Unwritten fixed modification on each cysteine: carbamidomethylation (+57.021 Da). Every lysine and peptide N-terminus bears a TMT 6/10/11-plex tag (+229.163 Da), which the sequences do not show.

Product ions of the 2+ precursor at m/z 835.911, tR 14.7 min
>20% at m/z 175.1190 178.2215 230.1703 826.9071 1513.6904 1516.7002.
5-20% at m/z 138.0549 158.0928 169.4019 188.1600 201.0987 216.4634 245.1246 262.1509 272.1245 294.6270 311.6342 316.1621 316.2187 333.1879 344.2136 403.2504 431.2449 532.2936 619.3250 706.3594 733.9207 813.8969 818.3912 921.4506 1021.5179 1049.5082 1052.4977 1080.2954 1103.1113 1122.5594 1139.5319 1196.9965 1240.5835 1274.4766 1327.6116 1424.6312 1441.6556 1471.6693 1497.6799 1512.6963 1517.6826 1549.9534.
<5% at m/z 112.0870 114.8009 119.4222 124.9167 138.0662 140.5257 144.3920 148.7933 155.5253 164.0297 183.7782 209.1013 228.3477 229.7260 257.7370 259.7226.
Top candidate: NSTSSQSQTSTASR (0.99)
PTMs: only the fixed ones; Source protein: Pre-mRNA 3'-end-processing factor FIP1 (Fip1l1, Q9D824); Location: 249-262; Protein's organism: Mus musculus; Measured neutral mass: 1669.807 Da; Residues the ladder does not order: Q6-S7, T9-T11
Explained peaks:
230.1703,whole tag
175.1190,y1
826.9071,precursor-H2O(2+)
619.3250,b4
1139.5319,y11
344.2136,b1
403.2504,a2
532.2936,b3
1327.6116,y13
1240.5835,y12
1049.5082,b8
431.2449,b2
316.2187,a1
1052.4977,y10
245.1246,y2-NH3
706.3594,b5
262.1509,y2
333.1879,y3
1021.5179,a8
158.0928,y1-NH3
921.4506,b7
316.1621,y3-NH3
112.0870,R-NH3 immonium

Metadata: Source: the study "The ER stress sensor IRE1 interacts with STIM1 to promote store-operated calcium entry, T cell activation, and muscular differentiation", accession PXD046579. Sample origin: Mus musculus. Recorded for this sample: strain: mouse embryonic fibroblasts; material: cells; medium: 25 mM glucose medium; extract: Fe-NTA phosphopeptide enrichment; mixed genotypes: IRE1 knockout and IRE1 knockout with IRE1-HA re-expression. The proteins had been digested by trypsin. Fragment spectra were generated by HCD and measured on Orbitrap Fusion Lumos.